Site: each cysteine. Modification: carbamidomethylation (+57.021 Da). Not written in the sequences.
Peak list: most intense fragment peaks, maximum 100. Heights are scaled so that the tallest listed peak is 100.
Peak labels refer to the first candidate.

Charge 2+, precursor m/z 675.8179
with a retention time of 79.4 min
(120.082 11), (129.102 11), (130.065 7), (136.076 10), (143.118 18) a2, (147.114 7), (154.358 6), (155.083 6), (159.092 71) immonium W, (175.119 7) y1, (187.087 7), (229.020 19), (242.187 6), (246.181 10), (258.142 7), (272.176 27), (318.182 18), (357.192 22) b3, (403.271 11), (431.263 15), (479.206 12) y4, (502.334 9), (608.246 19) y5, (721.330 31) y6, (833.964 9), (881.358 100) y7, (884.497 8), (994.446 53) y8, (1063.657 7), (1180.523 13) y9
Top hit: GIWICLECSGR
Conf.: almost certain
Other possibilities: none close
PTMs: only the fixed ones
Chemical formula: C57H91N17O17S2
Calculated monoisotopic mass: 1349.6220 Da
Error: -0.6 ppm
Backbone bonds with an ion: 7 of 10
Protein: ADP-ribosylation factor GTPase-activating protein 1 (ARFGAP1, Q8N6T3)
Taxon: Homo sapiens
Termini: one end was not made by the enzyme

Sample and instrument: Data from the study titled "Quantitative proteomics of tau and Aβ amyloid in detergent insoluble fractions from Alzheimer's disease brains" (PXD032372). This one is from Homo sapiens. 1% sarkosyl extraction of frontal cortex, 100,000g pellet, trypsin or Lys-N digestion, stable isotope labelled standards, label-free LC-MS/MS on Orbitrap. Experimental condition: material: frontal cortex; clinical group: Alzheimer's disease. The proteins underwent trypsin digestion. The mass spectrometer used was Orbitrap Eclipse, with HCD as the fragmentation method.